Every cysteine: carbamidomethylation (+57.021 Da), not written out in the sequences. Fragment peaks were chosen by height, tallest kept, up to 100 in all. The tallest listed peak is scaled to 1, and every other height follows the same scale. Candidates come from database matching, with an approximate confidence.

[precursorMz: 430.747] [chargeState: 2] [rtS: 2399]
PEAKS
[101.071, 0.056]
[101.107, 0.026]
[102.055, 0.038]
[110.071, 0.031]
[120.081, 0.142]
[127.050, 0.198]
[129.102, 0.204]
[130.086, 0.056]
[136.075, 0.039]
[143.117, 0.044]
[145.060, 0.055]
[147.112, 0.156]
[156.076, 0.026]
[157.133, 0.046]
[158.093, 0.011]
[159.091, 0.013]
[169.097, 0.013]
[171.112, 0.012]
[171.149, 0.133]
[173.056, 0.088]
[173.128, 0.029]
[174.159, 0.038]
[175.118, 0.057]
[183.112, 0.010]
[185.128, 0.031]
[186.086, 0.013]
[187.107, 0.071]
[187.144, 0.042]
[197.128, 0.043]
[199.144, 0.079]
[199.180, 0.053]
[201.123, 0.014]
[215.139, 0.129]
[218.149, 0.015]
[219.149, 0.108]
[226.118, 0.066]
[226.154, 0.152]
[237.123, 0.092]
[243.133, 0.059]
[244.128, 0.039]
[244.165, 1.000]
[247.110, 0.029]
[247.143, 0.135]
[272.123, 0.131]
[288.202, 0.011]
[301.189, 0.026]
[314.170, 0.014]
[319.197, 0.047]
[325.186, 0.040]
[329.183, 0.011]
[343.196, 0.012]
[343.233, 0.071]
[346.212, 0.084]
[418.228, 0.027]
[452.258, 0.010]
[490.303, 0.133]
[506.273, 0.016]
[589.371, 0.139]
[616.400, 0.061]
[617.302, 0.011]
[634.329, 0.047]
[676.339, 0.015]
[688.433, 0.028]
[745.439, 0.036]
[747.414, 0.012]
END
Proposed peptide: GDVVFVPK
Reliability: secure, 99%
Elemental formula: C41H65N9O11
Calculated mass: 859.4804 Da
Explained intensity: 65%
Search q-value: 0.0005
Precursor neutral mass: 859.479 Da
Residues whose order the peaks leave open: G1-D2
Identified fragments: 244.165 = y2, 129.102 = y1-H2O, 147.112 = y1, 226.154 = y2-H2O, 120.081 = F immonium, 589.371 = y5, 247.143 = VF internal, 171.149 = VV-CO internal, 490.303 = y4, 272.123 = b3, 219.149 = VF-CO internal, 173.056 = b2, 346.212 = VVF internal, 199.144 = VV internal, 343.233 = y3, 130.086 = y1-NH3, 145.060 = a2, 197.128 = VP internal, 244.128 = a3, 688.433 = y6, 101.107 = K immonium, 314.170 = DVV internal

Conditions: Proteins were subjected to digestion with trypsin. Acquisition was done on Q Exactive.